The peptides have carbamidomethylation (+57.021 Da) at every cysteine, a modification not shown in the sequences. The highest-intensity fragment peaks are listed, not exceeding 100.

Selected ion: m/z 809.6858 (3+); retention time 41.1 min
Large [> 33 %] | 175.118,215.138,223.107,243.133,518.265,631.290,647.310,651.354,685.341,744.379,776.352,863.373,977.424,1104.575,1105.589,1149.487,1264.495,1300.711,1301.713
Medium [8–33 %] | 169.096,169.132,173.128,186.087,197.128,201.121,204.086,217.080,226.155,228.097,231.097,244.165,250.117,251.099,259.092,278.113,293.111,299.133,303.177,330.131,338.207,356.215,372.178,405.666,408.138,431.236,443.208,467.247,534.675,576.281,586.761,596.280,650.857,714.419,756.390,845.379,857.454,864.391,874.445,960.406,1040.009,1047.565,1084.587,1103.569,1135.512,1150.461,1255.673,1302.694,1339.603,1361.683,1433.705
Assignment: ELLEEAVSYEDGDNSEESQQR (0.99)
PTMs: none
Theoretical neutral mass: 2426.0357 Da
Mass error: -0.1 ppm
Protein: Nudix-type motif 9 isoform a family protein (TGGT1_247220, S7V1E9)
Protein positions: 389-409
Measured neutral mass: 2426.036 Da
Stretches of unproven order: E1-L2, E4-A6, V7-E10, G12-D13
Matched peaks:
y(1) 175.118
y(2) 303.177
y(3) 431.236
y(4) 518.265
y(5) 647.310
y(6) 776.352
y(7) 863.373
y(8) 977.424
y(10) 1149.487
y(11) 1264.495
b(2) 243.133
b(3) 356.215
b(6) 685.341
y(7)-H2O 845.379
y(8)-NH3 960.406
b(3)-H2O 338.207
b(4)-H2O 467.247
a(2) 215.138
internal-EEA 330.131
internal-LEE 372.178
internal-YED 408.138

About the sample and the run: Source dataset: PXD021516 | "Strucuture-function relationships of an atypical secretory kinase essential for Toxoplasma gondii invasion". In terms of species, the sample is from Toxoplasma gondii GT1. Digest: trypsin. Spectra were acquired on Q Exactive Plus.